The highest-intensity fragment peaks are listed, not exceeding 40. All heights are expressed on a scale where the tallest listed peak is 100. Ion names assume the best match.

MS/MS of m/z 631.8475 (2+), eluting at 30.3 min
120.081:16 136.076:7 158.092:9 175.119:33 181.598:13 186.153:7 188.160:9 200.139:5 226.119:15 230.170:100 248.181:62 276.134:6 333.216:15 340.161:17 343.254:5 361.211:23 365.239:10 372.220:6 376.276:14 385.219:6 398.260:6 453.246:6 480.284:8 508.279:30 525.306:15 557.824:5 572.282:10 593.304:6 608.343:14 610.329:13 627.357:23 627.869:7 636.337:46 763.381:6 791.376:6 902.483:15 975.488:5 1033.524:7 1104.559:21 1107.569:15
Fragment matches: 120.081 = immonium F; 158.092 = y1-NH3; 175.119 = y1; 230.170 = tag ion; 333.216 = a1; 340.161 = internal-PQN; 361.211 = b1; 385.219 = y3-NH3; 453.246 = internal-PQNL; 480.284 = a2; 508.279 = b2; 608.343 = a3; 610.329 = y5-NH3; 627.357 = y5; 636.337 = b3; 902.483 = y7; 975.488 = b6
Ranking:
1) (+229.16)-MFQPQNLR (prob. 98%)
Modifications: a TMT 6/10/11-plex tag on the N-terminus
Explained intensity: 59%
Cleavages seen: 5 of 7
Protein: Probable proline--tRNA ligase, mitochondrial (Pars2, Q5M7W7)
Position in protein: 45-52
Species: Rattus norvegicus
Measured neutral mass: 1261.680 Da
Order taken from the database: P4-N6

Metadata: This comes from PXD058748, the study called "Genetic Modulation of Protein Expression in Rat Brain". Sample origin: Rattus norvegicus. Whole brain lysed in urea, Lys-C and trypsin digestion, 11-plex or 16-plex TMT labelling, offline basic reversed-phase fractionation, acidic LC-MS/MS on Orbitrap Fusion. Sample conditions: material: whole brain. The digest was prepared with trypsin. Setup: Orbitrap Fusion, HCD.